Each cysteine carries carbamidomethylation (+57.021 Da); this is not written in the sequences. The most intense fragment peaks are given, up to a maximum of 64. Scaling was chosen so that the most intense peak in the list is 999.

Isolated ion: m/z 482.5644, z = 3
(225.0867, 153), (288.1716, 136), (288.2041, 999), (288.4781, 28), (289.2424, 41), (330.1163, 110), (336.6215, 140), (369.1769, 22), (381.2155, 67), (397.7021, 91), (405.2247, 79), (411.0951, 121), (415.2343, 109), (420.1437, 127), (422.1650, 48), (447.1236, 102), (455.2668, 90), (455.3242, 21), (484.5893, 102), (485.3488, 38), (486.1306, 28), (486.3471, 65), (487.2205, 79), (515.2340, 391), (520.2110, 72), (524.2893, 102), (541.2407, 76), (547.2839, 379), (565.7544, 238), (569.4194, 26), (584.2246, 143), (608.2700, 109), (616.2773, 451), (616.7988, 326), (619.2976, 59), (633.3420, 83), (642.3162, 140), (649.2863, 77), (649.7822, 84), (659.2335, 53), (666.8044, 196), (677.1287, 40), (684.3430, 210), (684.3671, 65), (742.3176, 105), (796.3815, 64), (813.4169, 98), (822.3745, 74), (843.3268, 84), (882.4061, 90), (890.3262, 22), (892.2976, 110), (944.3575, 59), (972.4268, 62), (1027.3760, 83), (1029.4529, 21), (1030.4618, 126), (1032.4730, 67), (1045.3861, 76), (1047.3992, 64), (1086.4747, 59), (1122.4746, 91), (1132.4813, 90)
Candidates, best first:
- LTTTGCQHSGDIR (99%)
Modified residues: only the fixed ones
Monoisotopic mass: 1444.6729 Da
Explained intensity: 40%
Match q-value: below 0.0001
Precursor neutral mass: 1444.671 Da
Residues whose order the peaks leave open: C6-Q7, S9-D11, I12-R13
Peak identities:
288.2041 → y2
397.7021 → y7-H2O++
515.2340 → y9++
547.2839 → y5
565.7544 → y10++
616.2773 → y11++
666.8044 → y12++
684.3430 → y6
972.4268 → y8
1029.4529 → y9

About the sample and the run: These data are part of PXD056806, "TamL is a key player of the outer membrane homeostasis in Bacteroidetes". Derived from Flavobacterium johnsoniae. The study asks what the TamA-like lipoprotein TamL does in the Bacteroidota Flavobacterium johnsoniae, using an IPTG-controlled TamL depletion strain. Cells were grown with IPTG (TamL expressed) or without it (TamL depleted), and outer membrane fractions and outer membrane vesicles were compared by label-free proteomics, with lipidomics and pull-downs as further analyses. Outer membrane or OMV proteins digested by FASP with trypsin; nanoLC (C18 Aurora 25 cm, 60 min gradient) on timsTOF Pro with DDA-PASEF. Recorded for this sample: medium: CYE medium. The protease here was trypsin. Run on timsTOF Pro.